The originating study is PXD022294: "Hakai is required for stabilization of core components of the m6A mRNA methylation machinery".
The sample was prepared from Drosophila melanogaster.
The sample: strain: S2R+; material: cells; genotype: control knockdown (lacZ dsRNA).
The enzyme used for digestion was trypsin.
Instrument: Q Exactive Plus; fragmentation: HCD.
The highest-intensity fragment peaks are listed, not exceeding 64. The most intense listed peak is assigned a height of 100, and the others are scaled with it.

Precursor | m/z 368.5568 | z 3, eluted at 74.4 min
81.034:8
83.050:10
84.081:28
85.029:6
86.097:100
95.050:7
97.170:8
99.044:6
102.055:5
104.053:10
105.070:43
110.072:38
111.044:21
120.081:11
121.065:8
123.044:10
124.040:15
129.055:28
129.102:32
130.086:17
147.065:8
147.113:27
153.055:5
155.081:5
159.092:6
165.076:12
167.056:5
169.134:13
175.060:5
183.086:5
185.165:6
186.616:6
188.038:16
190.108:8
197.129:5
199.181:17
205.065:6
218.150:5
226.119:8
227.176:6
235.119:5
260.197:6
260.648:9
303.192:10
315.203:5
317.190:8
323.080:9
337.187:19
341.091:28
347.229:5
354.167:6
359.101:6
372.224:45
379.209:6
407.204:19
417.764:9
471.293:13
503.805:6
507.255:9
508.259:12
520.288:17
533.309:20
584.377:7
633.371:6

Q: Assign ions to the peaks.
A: 147.113 [y1] | 218.150 [y2] | 372.224 [y4] | 186.616 [y4(2+)] | 471.293 [y5] | 584.377 [y6] | 417.764 [y8(2+)] | 503.805 [y10(2+)] | 407.204 [b4] | 520.288 [b5] | 260.648 [b5(2+)] | 633.371 [b6] | 317.190 [b6(2+)] | 129.102 [y1-18] | 130.086 [y1-17] | 379.209 [a4] | 226.119 [int(PGA)] | 84.081 [K-17 immonium] | 86.097 [L/I immonium] | 110.072 [H immonium]

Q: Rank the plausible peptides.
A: PATHLIVPGAK, probability 99%